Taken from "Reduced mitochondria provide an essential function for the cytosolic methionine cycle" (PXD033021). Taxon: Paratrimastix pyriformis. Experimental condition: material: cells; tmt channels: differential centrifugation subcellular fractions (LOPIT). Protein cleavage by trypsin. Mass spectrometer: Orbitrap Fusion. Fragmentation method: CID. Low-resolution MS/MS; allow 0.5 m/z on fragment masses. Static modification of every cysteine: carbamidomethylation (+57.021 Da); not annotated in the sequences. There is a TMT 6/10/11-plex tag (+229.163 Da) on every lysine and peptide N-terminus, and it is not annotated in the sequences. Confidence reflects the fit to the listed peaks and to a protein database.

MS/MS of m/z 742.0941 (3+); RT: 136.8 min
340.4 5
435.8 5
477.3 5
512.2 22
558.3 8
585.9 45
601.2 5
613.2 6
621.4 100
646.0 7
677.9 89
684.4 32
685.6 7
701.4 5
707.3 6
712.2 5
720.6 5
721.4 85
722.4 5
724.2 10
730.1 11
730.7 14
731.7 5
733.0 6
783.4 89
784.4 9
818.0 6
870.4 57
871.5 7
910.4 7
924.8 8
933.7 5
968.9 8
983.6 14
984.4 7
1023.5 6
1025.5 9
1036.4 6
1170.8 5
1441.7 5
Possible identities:
  AQALAPELFALSPAQQAIR, 0.99
Explained intensity: 83%; Cleavages seen: 11 of 18; Neutral mass: 2223.260 Da
Ion assignments: y8²⁺ 435.8; b8²⁺ 512.2; b9²⁺ 585.9; y11²⁺ 601.2; b4 613.2; b10²⁺ 621.4; b11²⁺ 677.9; b5 684.4; b12²⁺ 721.4; y7 783.4; y7 13C 784.4; y8 870.4; y8 13C 871.5; b7 910.4; b16²⁺ 933.7; b17²⁺ 968.9; y9 983.6; y9 13C 984.4; b8 1023.5; b18²⁺ 1025.5; b9 1170.8; b12 1441.7